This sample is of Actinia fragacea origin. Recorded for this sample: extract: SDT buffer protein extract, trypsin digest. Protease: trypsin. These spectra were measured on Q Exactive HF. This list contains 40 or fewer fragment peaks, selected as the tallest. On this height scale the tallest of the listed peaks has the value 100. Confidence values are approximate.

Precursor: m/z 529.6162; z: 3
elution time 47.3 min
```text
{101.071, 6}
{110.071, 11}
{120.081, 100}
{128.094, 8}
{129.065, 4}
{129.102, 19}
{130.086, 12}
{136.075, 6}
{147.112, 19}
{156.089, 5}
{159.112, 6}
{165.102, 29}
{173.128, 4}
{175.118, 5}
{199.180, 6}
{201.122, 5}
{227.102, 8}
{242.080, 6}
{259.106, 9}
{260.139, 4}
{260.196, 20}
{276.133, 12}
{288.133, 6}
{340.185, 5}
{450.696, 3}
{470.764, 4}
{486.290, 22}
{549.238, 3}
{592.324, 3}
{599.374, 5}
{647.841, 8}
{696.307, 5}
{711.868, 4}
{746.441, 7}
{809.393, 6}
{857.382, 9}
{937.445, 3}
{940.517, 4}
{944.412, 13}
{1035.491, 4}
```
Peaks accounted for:
| m/z | ion |
|---|---|
| 101.071 | imm(Q) |
| 110.071 | imm(H) |
| 120.081 | imm(F) |
| 129.102 | y1-H2O |
| 130.086 | y1-NH3 |
| 147.112 | y1 |
| 227.102 | int(PE) |
| 259.106 | b2-NH3 |
| 260.196 | y2 |
| 276.133 | b2 |
| 340.185 | int(LPE) |
| 470.764 | y8++ |
| 486.290 | y4 |
| 592.324 | y11++ |
| 599.374 | y5 |
| 647.841 | y12-NH3++ |
| 746.441 | y6 |
| 940.517 | y8 |
Top hit: FQQGSVGHFLPELK
Assignment confidence: high
Formula: C74H111N19O20; Theoretical neutral mass: 1585.8253 Da; Cleavages seen: 8 of 13; From protein: FAD-linked oxidoreductase DDB_G0289697-like (LOC116302398, A0A6P8IKQ8); Position in protein: 307-320; Precursor neutral mass: 1585.827 Da